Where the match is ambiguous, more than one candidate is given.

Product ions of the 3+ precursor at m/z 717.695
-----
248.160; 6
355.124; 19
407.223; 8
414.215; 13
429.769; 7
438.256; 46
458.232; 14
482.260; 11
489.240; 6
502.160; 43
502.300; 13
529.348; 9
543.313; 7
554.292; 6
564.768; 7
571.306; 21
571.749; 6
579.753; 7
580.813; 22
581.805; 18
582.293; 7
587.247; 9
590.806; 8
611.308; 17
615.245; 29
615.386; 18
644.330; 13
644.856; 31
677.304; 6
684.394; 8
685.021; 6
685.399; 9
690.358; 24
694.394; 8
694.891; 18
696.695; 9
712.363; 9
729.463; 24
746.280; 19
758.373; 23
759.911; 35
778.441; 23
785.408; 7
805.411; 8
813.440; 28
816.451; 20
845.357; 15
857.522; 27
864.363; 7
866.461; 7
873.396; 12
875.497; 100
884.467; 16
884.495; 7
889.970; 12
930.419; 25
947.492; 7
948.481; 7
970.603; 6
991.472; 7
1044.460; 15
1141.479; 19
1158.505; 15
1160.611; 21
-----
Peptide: EGADM[Oxidation]LMVKPGMPYLDIVR
Assignment confidence: 99%
Alternatives: none in contention
Mods: oxidation on M5; Share of listed intensity explained: 50%; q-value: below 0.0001; Source protein: Delta-aminolevulinic acid dehydratase (ALAD, P13716); Residues: 244-262; Organism: Homo sapiens; Observed mass: 2150.063 Da; Residues the ladder does not order: E1-A3, P10-M12, D16-R19
Annotation: b4-H2O 355.12, int(KPGM) 414.22, y7++ 438.26, b5-H2O 502.16, y4 502.30, b11-NH3++ 564.77, y10++ 580.81, b6-H2O 615.25, y5 615.39, y11++ 644.86, y12-H2O++ 685.40, y12++ 694.39, b7-H2O 746.28, y13++ 759.91, y6 778.44, y14++ 816.45, b8-H2O 845.36, y7 875.50, y15++ 889.97, y16++ 947.49, b9 991.47, y10 1160.61
Likely interfering peptide: QYKPVVYSNTIQSLAAIVR, charge 3, m/z 717.40; its peaks: y5 529.35, y7 729.46, y8 857.52, y9 970.60

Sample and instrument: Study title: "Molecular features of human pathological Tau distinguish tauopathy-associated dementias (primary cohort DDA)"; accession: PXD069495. This one is from Homo sapiens. Experimental condition: material: cerebral cortex; clinical group: chronic traumatic encephalopathy; extract: sarkosyl-insoluble fraction. enzyme=trypsin. Instrument of acquisition: timsTOF Pro.